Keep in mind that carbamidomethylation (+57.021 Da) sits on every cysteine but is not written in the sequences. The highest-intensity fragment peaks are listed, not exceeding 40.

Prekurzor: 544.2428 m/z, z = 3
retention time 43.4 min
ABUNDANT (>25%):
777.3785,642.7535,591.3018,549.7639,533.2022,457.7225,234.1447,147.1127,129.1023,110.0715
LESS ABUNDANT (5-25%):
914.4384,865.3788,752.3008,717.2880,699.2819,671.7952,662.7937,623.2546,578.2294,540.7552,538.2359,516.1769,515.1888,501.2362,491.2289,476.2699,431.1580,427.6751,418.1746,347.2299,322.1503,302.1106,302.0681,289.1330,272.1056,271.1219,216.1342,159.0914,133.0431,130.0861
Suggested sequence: CKEDPSHWDEISK
ID confidence: very strong, 99%
Modified residues: only the fixed ones; Molecular formula: C69H103N19O25S; Error: -1.7 ppm; Matched intensity: 95%; Backbone bonds with an ion: 11 of 12; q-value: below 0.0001; Measured neutral mass: 1629.707 Da; Order taken from the database: C1-K2
Assignments: 129.1023 (y1-H2O+), 549.7639 (y9++), 533.2022 (b4+), 110.0715 (H immonium), 234.1447 (y2+), 777.3785 (y6+), 147.1127 (y1+), 642.7535 (b10++), 591.3018 (y5+), 457.7225 (y7++), 289.1330 (b2+), 130.0861 (y1-NH3+), 216.1342 (y2-H2O+), 133.0431 (a1+), 272.1056 (b2-NH3+), 717.2880 (b6+), 476.2699 (y4+), 662.7937 (y11-H2O++), 271.1219 (b2-H2O+), 302.1106 (int. WD), 914.4384 (y7+), 671.7952 (y11++), 578.2294 (b9++), 501.2362 (y8++), 418.1746 (b3+), 538.2359 (prec-H2O+++), 347.2299 (y3+), 431.1580 (int. WDE), 159.0914 (W immonium), 752.3008 (int. PSHWDE), 623.2546 (int. PSHWD), 427.6751 (b7++), 322.1503 (int. PSH), 540.7552 (y9-H2O++), 516.1769 (b4-NH3+), 515.1888 (b4-H2O+)

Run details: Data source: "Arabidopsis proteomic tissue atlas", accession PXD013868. Sample organism: Arabidopsis thaliana. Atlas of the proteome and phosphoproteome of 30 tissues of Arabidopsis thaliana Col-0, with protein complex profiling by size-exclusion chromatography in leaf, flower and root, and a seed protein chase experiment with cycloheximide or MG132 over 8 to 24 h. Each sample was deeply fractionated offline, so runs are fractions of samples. Sample details: strain: Columbia-0; genotype: wild type. The proteins underwent trypsin digestion. The instrument was Q Exactive HF, and the fragmentation method was HCD.